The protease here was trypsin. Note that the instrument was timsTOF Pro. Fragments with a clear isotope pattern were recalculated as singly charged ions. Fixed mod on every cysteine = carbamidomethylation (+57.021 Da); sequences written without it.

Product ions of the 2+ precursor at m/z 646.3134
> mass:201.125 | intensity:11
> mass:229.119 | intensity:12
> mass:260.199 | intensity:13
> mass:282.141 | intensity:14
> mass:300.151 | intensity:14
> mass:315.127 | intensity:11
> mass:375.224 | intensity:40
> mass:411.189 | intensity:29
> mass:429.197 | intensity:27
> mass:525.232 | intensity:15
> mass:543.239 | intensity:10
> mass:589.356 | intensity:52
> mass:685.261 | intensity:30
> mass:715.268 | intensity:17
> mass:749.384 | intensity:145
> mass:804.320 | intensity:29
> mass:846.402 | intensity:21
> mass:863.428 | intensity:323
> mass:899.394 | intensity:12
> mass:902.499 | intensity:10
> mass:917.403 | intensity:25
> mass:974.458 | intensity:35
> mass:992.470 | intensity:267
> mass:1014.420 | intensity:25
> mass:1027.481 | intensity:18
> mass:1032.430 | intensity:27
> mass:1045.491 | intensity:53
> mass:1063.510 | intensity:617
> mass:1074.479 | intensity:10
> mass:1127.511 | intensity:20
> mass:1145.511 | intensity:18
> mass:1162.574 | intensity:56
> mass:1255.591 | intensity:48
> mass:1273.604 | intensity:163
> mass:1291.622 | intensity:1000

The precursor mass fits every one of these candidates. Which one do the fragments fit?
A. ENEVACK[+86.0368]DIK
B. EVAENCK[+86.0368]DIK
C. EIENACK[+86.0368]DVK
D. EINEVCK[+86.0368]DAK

Choice B (EVAENCK[+86.0368]DIK). In terms of matched b and y ions, the counts are 9 for A, 15 for B, 2 for C and 3 for D.

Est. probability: 0.90
Fragment matches:
a(2)+: 201.125
b(2)+: 229.119
y(2)+: 260.199
b(3)-H2O+: 282.141
b(3)+: 300.151
internal AEN: 315.127
y(3)+: 375.224
b(4)-H2O+: 411.189
b(4)+: 429.197
b(5)-H2O+: 525.232
b(5)+: 543.239
y(4)+: 589.356
b(6)-H2O+: 685.261
y(5)+: 749.384
y(6)-NH3+: 846.402
y(6)+: 863.428
b(7)-H2O+: 899.394
b(7)+: 917.403
y(7)-H2O+: 974.458
y(7)+: 992.470
b(8)-H2O+: 1014.420
b(8)+: 1032.430
y(8)-H2O+: 1045.491
y(8)+: 1063.510
b(9)-H2O+: 1127.511
b(9)+: 1145.511
y(9)+: 1162.574
precursor+: 1291.622